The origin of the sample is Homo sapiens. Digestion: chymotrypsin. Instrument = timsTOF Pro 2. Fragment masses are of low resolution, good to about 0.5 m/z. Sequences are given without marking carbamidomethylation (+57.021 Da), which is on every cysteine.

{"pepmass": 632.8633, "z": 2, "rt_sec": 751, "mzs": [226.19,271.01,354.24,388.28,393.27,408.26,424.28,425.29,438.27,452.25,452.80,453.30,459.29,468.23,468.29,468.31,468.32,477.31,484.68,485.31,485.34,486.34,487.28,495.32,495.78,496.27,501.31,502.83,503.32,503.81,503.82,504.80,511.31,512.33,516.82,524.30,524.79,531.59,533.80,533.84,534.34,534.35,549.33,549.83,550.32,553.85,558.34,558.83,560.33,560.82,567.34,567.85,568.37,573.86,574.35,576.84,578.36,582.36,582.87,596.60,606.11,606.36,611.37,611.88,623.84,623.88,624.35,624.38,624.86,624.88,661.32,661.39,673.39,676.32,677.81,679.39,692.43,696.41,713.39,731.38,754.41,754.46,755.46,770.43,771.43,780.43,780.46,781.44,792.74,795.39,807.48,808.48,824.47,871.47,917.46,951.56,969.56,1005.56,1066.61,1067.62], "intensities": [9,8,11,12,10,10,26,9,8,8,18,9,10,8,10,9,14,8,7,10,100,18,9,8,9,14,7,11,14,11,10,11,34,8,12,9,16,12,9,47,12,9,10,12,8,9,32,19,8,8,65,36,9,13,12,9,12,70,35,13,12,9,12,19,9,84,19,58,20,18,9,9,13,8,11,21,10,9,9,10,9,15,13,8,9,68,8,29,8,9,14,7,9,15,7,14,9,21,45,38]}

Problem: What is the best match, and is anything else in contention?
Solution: TPPKSPATPKQL (confidence 0.99)

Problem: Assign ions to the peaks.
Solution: [(388.28, "y3"), (424.28, "b4"), (425.29, "b4 isotope"), (468.32, "y4-NH3"), (485.34, "y4"), (486.34, "y4 isotope"), (511.31, "b5"), (512.33, "b5 isotope"), (533.84, "y10^2"), (567.34, "b11^2"), (582.36, "y11^2"), (623.88, "p-H2O^2"), (661.39, "b7-H2O"), (679.39, "b7"), (754.46, "y7"), (780.43, "b8"), (824.47, "y8-NH3"), (951.56, "y9-H2O"), (969.56, "y9"), (1005.56, "b10"), (1066.61, "y10"), (1067.62, "y10 isotope")]

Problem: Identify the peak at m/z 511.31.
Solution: That's b5 at m/z 511.31, in other words the first 5 residues (TPPKS), charge 1+.

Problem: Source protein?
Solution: Microtubule-associated protein 2 (MAP2, P11137), residues 1649 to 1660.

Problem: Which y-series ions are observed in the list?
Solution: y3, y4, y7, y9, y10 and y11.

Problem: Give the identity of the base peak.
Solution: It is y4 at m/z 485.34: the last 4 residues (PKQL), charge 1+.